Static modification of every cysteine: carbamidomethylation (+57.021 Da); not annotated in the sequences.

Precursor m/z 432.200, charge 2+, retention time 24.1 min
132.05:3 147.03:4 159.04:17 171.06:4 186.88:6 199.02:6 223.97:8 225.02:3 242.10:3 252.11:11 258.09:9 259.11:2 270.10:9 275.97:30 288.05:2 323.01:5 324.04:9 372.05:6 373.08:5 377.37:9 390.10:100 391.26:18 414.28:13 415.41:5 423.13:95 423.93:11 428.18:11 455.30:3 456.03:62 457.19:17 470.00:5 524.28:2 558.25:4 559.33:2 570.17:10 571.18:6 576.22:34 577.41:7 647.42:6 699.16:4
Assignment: ESAWNEK
Chance of being right: 99%
Calculated monoisotopic mass: 862.3821 Da; Share of listed intensity explained: 79%; Backbone bonds with an ion: 5 of 6; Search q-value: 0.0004; Residues the ladder does not order: E1-S2
Assignments: 147.03 = y1, 275.97 = y2, 390.10 = y3, 576.22 = y4, 647.42 = y5, 324.04 = y5++, 288.05 = b3, 258.09 = y2-H2O, 372.05 = y3-H2O, 558.25 = y4-H2O, 199.02 = b2-H2O, 270.10 = b3-H2O, 456.03 = b4-H2O, 570.17 = b5-H2O, 699.16 = b6-H2O, 423.13 = parent-H2O++, 159.04 = immonium W, 391.26 = y3 13C, 457.19 = b4-H2O 13C, 577.41 = y4 13C

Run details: The sample analysed here came from Escherichia coli. Recorded for this sample: material: cells. The digestion used trypsin. Instrument: LTQ Orbitrap Elite, CID. Fragment m/z values are accurate only to about 0.5.